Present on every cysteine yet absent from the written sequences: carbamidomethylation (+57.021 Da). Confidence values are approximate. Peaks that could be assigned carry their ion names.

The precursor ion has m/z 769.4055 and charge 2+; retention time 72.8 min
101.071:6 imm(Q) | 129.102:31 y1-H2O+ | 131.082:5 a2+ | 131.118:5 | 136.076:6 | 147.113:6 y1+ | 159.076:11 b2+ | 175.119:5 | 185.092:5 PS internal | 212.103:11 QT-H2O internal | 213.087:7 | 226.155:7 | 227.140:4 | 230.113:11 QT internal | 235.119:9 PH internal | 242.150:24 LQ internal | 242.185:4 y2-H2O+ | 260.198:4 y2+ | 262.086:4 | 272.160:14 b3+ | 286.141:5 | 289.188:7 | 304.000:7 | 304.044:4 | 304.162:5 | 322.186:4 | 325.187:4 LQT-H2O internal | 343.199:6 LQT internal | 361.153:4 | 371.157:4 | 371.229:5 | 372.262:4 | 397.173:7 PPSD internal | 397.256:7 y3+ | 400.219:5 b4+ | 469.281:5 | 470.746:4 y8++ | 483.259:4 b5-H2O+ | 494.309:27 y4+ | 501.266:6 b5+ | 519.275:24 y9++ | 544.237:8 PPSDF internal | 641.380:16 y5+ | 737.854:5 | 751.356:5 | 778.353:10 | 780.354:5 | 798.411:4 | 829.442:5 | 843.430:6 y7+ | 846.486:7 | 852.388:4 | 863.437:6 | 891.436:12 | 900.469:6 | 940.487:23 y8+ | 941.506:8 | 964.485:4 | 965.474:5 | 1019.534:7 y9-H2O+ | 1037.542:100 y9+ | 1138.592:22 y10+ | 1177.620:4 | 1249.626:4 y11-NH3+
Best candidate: SALQTPPSDFPHIK (high, 99%)
Mods: none
Molecular formula: C70H108N18O21
Mass error: +1.8 ppm
Intensity explained: 70%
Bond coverage: 11 of 13
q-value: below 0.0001
Precursor neutral mass: 1536.796 Da

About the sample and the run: Species sampled: Helicobacter cinaedi CCUG 18818 = ATCC BAA-847. Recorded for this sample: strain: ATCC BAA-847. The digestion used trypsin. Recorded on Q Exactive HF.